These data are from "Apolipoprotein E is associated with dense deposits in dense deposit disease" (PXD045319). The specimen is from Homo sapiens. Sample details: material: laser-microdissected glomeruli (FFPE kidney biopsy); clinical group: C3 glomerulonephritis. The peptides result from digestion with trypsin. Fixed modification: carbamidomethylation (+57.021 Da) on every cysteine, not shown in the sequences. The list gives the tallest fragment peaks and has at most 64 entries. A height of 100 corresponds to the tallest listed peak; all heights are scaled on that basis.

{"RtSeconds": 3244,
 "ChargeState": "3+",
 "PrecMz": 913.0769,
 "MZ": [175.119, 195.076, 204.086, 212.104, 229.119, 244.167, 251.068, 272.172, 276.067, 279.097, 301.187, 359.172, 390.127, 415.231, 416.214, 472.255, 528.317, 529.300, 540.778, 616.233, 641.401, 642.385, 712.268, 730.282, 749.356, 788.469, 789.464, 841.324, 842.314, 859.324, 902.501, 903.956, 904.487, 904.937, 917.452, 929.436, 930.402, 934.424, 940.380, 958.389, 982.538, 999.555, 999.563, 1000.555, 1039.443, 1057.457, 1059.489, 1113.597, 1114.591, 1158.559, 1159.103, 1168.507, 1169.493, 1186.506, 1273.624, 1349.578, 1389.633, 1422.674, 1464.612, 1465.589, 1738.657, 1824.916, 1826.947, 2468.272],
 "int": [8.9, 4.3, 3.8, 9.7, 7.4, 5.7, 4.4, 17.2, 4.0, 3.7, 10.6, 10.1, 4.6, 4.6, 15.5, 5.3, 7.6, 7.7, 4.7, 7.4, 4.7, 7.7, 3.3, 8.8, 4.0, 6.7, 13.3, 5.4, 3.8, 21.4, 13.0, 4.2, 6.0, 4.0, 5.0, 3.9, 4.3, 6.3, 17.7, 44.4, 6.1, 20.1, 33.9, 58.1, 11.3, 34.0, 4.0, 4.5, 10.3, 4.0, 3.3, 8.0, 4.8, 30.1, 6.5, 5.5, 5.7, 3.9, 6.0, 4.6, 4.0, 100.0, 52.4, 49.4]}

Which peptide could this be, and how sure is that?
  EEYGHNEVVEYDCNPNFIINGPK, probability 0.99

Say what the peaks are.
244.17 y2, 301.19 y3, 359.17 PNF internal, 415.23 y4, 472.26 PNFI internal, 528.32 y5, 616.23 b5, 641.40 y6, 712.27 b6-H2O, 730.28 b6, 788.47 y7, 841.32 b7-H2O, 859.32 b7, 902.50 y8, 930.40 a8, 940.38 b8-H2O, 958.39 b8, 982.54 y9-NH3, 999.56 y9, 1039.44 b9-H2O, 1057.46 b9, 1113.60 y10, 1158.56 y20^2, 1168.51 b10-H2O, 1169.49 b10-NH3, 1186.51 b10, 1273.62 y11, 1349.58 b11, 1464.61 b12, 1738.66 b14

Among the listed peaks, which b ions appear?
b5, b6, b7, b8, b9, b10, b11, b12 and b14.

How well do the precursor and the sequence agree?
theoretical_mz=913.0781; error=-1.4 ppm.

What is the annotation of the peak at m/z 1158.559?
Assignment for m/z 1158.559: y20^2, i.e. the last 20 residues (GHNEVVEYDCNPNFIINGPK), charge 2+.

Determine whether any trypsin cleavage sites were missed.
No missed cleavages.